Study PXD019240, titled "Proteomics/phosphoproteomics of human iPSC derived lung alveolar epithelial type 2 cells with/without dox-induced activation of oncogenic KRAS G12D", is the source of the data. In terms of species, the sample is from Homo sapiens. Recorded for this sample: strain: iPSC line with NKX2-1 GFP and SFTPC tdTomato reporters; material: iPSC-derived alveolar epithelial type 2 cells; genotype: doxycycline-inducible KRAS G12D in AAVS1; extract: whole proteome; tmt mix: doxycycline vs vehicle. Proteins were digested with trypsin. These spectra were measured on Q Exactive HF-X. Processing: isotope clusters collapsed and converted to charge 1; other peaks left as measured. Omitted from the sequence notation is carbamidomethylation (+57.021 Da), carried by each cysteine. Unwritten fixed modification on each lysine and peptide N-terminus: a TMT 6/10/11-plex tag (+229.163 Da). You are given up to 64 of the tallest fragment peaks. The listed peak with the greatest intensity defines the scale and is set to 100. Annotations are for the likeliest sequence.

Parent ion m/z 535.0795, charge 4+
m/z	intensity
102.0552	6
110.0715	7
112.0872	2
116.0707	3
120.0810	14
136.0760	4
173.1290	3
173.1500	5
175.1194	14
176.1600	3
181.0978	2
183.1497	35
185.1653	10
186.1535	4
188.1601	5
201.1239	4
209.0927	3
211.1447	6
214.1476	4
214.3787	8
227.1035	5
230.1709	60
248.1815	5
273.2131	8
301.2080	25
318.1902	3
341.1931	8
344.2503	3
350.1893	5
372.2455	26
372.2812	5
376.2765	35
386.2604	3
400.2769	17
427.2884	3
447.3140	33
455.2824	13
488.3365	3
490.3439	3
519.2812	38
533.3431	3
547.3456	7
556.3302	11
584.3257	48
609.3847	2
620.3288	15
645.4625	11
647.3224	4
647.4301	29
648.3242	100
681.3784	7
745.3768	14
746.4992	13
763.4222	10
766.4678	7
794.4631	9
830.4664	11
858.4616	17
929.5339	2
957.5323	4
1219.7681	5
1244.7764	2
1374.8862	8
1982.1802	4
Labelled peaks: 230.1709 intact tag, 301.2080 b1, 400.2769 b2, 120.0810 F immonium, 175.1194 y1, 645.4625 y3, 763.4222 b5, 794.4631 b11-H2O++, 1374.8862 y8, 273.2131 a1, 547.3456 b3, 372.2812 a2, 1244.7764 y7-NH3, 112.0872 R-NH3 immonium
Candidate: AVFTDLGSKDLKR [near certain]
Formula: C88[13C]12H168N21[15N]3O26; Mass error: +0.6 ppm; Intensity explained: 25%; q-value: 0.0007; Protein match: Dedicator of cytokinesis protein 1 (DOCK1, Q14185); Species: Homo sapiens; Stretches of unproven order: T4-D5, L6-D10, L11-K12